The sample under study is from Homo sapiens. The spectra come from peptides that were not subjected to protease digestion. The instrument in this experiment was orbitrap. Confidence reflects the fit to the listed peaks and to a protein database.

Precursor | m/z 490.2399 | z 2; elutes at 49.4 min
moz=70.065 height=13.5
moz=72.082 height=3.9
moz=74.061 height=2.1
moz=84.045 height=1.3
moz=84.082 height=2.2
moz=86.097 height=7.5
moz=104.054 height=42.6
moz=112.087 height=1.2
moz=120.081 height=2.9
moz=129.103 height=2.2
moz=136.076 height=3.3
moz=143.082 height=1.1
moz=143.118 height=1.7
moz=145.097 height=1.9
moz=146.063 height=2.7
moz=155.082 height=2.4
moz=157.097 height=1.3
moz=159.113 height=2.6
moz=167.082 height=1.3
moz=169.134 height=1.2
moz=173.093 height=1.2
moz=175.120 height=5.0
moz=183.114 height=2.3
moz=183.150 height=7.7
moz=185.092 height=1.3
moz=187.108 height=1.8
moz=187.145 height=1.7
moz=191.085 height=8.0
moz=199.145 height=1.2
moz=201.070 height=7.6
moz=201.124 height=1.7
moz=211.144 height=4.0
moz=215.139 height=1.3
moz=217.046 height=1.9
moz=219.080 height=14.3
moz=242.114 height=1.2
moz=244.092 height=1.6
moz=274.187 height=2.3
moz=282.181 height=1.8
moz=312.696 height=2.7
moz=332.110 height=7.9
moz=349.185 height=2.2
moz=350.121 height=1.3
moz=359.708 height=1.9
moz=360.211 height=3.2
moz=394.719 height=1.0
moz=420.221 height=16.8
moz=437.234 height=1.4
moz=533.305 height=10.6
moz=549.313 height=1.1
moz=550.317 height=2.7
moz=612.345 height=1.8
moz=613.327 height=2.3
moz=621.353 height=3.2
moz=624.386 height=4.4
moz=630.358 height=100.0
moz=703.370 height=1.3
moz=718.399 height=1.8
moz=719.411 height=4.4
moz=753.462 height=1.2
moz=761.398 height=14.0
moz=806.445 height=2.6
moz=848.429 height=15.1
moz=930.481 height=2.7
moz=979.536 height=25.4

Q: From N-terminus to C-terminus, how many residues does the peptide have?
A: It contains 9 residues.

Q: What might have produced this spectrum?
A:
  MSMPIASSR: secure, 99%

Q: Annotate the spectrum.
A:
  70.065 immonium P
  86.097 immonium L/I
  104.054 immonium M
  112.087 immonium R-NH3
  175.120 y1
  183.150 int. PI-CO
  191.085 a2
  201.070 b2-H2O
  211.144 int. PI
  219.080 b2
  282.181 int. PIA
  332.110 b3-H2O
  349.185 y3
  350.121 b3
  420.221 y4
  533.305 y5
  612.345 y6-H2O
  613.327 y6-NH3
  630.358 y6
  761.398 y7
  848.429 y8